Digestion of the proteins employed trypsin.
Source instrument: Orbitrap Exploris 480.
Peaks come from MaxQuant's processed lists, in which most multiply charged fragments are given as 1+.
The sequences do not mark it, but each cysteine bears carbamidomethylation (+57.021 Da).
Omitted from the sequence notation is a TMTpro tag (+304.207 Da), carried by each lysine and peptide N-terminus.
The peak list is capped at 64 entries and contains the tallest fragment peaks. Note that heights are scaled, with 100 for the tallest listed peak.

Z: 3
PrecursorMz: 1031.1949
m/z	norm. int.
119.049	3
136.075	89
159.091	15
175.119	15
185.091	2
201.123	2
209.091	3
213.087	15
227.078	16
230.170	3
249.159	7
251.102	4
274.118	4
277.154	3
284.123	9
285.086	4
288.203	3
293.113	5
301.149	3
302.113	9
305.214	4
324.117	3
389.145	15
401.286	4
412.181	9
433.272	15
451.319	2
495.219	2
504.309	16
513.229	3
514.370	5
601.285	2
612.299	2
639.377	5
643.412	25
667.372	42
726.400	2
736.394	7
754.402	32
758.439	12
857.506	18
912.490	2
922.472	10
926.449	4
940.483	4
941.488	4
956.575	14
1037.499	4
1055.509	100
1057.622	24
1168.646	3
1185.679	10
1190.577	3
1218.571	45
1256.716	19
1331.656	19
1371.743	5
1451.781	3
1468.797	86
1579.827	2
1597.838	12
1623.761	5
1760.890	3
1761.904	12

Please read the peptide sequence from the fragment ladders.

Precursor m/z = 1031.1949, charge = 3+, neutral mass = 3090.563 Da.

The y series goes from the C-terminus, and its starting value is water plus a proton (19.018):
y1 175.119: +156.101 = R
y2 288.203: +113.084 = L/I
y3 401.286: +113.083 = L/I
y4 514.370: +113.084 = L/I
y5 643.412: +129.042 = E
y6 758.439: +115.027 = D
y7 857.506: +99.067 = V
y8 956.575: +99.069 = V
y9 1057.622: +101.047 = T
y10 1185.679: +128.057 = Q
y11 1256.716: +71.037 = A
y12 1371.743: +115.027 = D
y13 1468.797: +97.054 = P
y14 1597.838: +129.041 = E
y15 1760.890: +163.052 = Y
Last y ion to MH+: 1330.68 = a gap of unknown composition

Reading from the N-terminal end, the b series starts at a proton (1.007):
b1 433.272: +432.265 = Q with the terminal +304.21
b2 504.309: +71.037 = A
b3 667.372: +163.063 = Y
b4 754.402: +87.030 = S
b5 940.483: +186.081 = W
b6 1055.509: +115.026 = D
b7 1218.571: +163.062 = Y
b8 1331.656: +113.085 = L/I
b10 1623.761: +292.105 = a gap that may be E + Y (this step gives no order)

Result: QAYSWDYIYEPDAQTVVDELLIR, 3090.551 Da (calculated). The masses do not tell L from I, so that choice is not read from the ladders.

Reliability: almost certain, 99%
Interpreted peaks: y1 (175.119); y2 (288.203); y3 (401.286); y4 (514.370); y5 (643.412); y6 (758.439); y7 (857.506); y8 (956.575); y9 (1057.622); y10 (1185.679); y11 (1256.716); y12 (1371.743); y13 (1468.797); y14 (1597.838); y15 (1760.890); b1 (433.272); b2 (504.309); b3 (667.372); b4 (754.402); b5 (940.483); b6 (1055.509); b7 (1218.571); b8 (1331.656); b10 (1623.761); y10-NH3 (1168.646); y13-NH3 (1451.781); y14-H2O (1579.827); b4-H2O (736.394); b5-H2O (922.472); b6-H2O (1037.499); a3 (639.377); a5 (912.490); a7 (1190.577); internal PD-CO (185.091); internal TV (201.123); internal PD (213.087); internal YI-CO (249.159); internal YS (251.102); internal SW (274.118); internal YI (277.154); internal PDA (284.123); internal YE (293.113); internal AQT (301.149); internal WD (302.113); internal SWD (389.145); internal PDAQ (412.181); internal PDAQT (513.229); internal PDAQTV (612.299); immonium Y (136.075); immonium W (159.091); whole tag (305.214); b5 iso1 (941.488)